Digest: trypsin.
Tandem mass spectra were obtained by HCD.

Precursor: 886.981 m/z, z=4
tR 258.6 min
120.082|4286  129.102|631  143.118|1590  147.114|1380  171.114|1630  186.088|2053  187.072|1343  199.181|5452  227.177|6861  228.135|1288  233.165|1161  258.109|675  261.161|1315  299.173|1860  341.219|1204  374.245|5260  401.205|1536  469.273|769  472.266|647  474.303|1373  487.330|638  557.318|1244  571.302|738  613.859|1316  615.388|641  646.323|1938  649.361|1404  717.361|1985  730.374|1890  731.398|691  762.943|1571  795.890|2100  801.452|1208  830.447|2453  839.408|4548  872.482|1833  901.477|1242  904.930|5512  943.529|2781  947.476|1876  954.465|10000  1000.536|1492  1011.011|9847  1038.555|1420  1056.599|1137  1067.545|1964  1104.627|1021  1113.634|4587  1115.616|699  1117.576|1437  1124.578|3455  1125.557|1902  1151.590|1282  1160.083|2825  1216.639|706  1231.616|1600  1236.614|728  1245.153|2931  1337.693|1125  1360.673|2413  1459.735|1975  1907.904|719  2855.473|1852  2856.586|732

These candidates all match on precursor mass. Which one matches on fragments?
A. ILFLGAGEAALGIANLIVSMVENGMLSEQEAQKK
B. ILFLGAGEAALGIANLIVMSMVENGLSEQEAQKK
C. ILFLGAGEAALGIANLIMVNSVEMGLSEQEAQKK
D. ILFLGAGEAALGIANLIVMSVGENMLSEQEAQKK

The answer is B. Per candidate, the matched b and y ions number 23 for A, 29 for B, 23 for C and 24 for D.

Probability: 0.99
Matched peaks: 147.114 y1+, 474.303 y4+, 731.398 y6+, 947.476 y8+, 1117.576 y10+, 1231.616 y11+, 1360.673 y12+, 1459.735 y13+, 730.374 y13++, 795.890 y14++, 839.408 y15++, 904.930 y16++, 1907.904 y17+, 954.465 y17++, 1011.011 y18++, 1067.545 y19++, 1124.578 y20++, 1160.083 y21++, 1216.639 y22++, 1245.153 y23++, 227.177 b2+, 374.245 b3+, 487.330 b4+, 615.388 b6+, 801.452 b8+, 872.482 b9+, 943.529 b10+, 1056.599 b11+, 1113.634 b12+, 129.102 y1-H2O+, 1151.590 y21-NH3++, 1236.614 y23-NH3++, 2855.473 y27-H2O+, 199.181 a2+, 143.118 internal LG-CO, 171.114 internal LG, 186.088 internal AN, 187.072 internal GE, 228.135 internal NL, 233.165 internal LF-CO, 258.109 internal EQ, 261.161 internal LF, 299.173 internal IAN, 341.219 internal NLI, 120.082 immonium F